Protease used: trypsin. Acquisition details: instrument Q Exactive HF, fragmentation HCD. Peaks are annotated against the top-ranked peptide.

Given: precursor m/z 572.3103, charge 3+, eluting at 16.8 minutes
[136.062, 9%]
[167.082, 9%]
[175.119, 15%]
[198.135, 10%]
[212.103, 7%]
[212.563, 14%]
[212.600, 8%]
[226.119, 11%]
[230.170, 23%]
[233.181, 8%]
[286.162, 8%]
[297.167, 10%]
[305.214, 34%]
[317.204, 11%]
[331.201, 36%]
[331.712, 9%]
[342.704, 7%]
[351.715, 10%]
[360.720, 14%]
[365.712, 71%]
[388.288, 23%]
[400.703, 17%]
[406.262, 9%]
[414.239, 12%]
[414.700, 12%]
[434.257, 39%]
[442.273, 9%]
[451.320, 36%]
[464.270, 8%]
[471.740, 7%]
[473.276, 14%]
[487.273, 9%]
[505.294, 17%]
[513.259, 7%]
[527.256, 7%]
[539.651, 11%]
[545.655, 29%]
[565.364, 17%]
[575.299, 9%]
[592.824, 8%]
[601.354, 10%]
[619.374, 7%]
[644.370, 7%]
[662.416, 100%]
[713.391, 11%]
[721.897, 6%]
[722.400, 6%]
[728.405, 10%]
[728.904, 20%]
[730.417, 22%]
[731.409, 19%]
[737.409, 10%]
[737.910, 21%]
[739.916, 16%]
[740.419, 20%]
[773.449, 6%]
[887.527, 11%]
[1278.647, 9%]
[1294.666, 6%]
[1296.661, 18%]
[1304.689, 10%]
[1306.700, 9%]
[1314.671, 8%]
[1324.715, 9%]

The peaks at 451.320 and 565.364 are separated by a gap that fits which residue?
The gap amounts to 114.044; the matching residue is asparagine (N) at residue mass 114.043.

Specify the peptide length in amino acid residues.
Residues: 9.

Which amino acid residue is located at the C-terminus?
The residue is lysine (K).

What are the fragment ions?
451.320 -> y1; 565.364 -> y2; 662.416 -> y3; 331.712 -> y3^2; 887.527 -> y5; 434.257 -> b1; 505.294 -> b2; 331.201 -> b3^2; 414.700 -> b4^2; 527.256 -> b6^2; 773.449 -> y4-NH3; 644.370 -> b3-NH3; 730.417 -> b4-H3PO4; 365.712 -> b4-H3PO4^2; 414.239 -> b5-H3PO4^2; 406.262 -> a1; 539.651 -> precursor-H3PO4^3; 212.103 -> internal PN; 226.119 -> internal PQ; 305.214 -> cleaved tag

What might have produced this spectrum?
[TMTpro]-EARS[Phospho]PQPNK[TMTpro]
Confidence: high